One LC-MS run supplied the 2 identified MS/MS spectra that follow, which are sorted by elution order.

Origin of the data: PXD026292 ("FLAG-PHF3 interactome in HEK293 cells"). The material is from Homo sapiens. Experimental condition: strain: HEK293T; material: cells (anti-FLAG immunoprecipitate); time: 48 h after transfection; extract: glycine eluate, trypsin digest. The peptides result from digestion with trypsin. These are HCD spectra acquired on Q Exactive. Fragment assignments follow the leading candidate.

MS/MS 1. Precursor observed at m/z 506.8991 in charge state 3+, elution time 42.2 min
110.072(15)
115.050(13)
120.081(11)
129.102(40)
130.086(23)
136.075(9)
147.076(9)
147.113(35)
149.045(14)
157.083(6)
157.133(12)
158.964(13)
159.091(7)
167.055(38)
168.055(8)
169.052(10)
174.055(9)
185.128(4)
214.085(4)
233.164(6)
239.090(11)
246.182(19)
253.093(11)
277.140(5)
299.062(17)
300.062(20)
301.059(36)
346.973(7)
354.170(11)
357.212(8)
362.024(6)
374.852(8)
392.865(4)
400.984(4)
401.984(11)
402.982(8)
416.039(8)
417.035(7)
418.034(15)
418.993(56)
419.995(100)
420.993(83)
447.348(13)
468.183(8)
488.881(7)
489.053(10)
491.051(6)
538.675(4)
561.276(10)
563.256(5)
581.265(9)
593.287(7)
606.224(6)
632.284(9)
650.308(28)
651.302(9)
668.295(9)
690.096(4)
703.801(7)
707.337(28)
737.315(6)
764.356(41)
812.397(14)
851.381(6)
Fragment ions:
- 764.356: y(7)
- 129.102: y(1)-H2O
- 147.113: y(1)
- 707.337: y(6)
- 650.308: y(5)
- 130.086: y(1)-NH3
- 246.182: y(2)
- 110.072: Imm-H
- 157.133: a(2)
- 354.170: y(6)(2+)
- 668.295: b(7)
- 581.265: b(6)
- 357.212: y(3)-H2O
- 593.287: y(4)
- 159.091: Imm-W
- 737.315: b(8)-H2O
- 851.381: y(8)
- 563.256: b(6)-H2O
- 185.128: b(2)
Interpretation: LADHGSSSGGGW[+31.9898]EVK
Confidence: probable
Could also be: none close
Formula: C63H95N19O25; From protein: Isoform 5 of RNA-binding protein 10 (RBM10, P98175-5); Protein's organism: Homo sapiens

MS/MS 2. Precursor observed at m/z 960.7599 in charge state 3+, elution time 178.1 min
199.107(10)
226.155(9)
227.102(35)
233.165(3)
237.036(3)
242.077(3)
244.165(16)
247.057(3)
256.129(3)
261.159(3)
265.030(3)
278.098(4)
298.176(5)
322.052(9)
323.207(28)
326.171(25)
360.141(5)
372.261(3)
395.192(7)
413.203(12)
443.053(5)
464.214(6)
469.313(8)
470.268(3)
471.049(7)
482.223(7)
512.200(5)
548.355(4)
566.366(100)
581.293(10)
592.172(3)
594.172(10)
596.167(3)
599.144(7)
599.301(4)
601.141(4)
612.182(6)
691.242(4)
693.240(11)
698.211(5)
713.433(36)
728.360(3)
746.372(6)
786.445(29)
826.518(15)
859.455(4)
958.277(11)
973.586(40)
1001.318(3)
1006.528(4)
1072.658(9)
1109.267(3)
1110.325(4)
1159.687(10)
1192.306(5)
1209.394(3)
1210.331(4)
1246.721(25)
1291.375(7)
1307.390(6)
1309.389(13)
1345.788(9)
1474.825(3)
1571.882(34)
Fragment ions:
- 566.366: y(5)
- 973.586: y(8)
- 713.433: y(6)
- 227.102: internal PE
- 1571.882: y(14)
- 786.445: y(14)(2+)
- 323.207: internal PPK
- 326.171: internal VPE
- 1246.721: y(11)
- 244.165: y(2)
- 826.518: y(7)
- 1309.389: b(11)
- 413.203: internal PEVS
- 958.277: b(8)
- 1159.687: y(10)
- 199.107: internal PE-CO
- 322.052: b(3)
- 1345.788: y(12)
- 226.155: y(2)-H2O
- 1072.658: y(9)
- 469.313: y(4)
- 1291.375: b(11)-H2O
- 471.049: b(4)
- 599.144: b(5)
- 612.182: internal PC[+45.9877]IC[+47.9847]T
- 360.141: internal PC[+45.9877]I
- 1192.306: b(10)-H2O
- 443.053: a(4)
- 298.176: internal TVP
- 278.098: internal C[+45.9877]K
- 599.301: internal PEVSSV
- 1474.825: y(13)
- 237.036: a(2)
- 265.030: b(2)
- 233.165: internal FI-CO
- 372.261: y(3)
- 1109.267: b(9)
- 261.159: internal FI
- 247.057: internal PC[+45.9877]
Interpretation: DC[+45.9877]GC[+45.9877]KPC[+45.9877]IC[+47.9847]TVPEVSSVFIFPPKPK
Confidence: probable
Could also be: none close
Formula: C124H198N28O36S7